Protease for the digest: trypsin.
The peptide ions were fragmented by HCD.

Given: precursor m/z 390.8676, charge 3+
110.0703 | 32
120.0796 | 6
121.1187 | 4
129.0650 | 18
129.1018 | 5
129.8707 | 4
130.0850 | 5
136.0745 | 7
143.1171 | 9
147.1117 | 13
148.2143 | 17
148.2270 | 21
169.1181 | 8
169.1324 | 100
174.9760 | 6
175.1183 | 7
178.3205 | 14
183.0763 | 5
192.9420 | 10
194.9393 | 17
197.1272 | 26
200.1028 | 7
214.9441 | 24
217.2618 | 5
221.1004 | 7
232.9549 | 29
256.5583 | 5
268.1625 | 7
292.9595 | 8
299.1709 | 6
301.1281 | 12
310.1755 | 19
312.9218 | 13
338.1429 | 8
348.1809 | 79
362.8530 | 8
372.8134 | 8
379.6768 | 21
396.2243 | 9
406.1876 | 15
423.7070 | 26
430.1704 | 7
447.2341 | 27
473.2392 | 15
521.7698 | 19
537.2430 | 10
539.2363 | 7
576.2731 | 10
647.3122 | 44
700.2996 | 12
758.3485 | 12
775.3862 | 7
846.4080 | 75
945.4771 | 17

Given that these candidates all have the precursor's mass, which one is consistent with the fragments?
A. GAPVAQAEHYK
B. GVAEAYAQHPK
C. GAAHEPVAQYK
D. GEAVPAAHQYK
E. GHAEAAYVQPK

GAPVAQAEHYK, candidate A. Matched fragment ions of the b and y series: 13 for A, 1 for B, 5 for C, 2 for D and 3 for E.

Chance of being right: 99%
Interpreted peaks: 110.0703 is immonium H, 129.0650 is b2, 129.1018 is y1-H2O, 130.0850 is y1-NH3, 136.0745 is immonium Y, 147.1117 is y1, 169.1324 is internal-PV-CO, 197.1272 is internal-PV, 200.1028 is internal-AQ, 268.1625 is internal-APV, 299.1709 is internal-VAQ, 301.1281 is internal-HY, 310.1755 is y2, 338.1429 is internal-AEH, 348.1809 is y9+++, 379.6768 is y6-NH3++, 396.2243 is b5, 423.7070 is y7++, 430.1704 is internal-EHY, 447.2341 is y3, 473.2392 is y8++, 521.7698 is y9++, 576.2731 is y4, 647.3122 is y5, 758.3485 is y6-NH3, 775.3862 is y6, 846.4080 is y7, 945.4771 is y8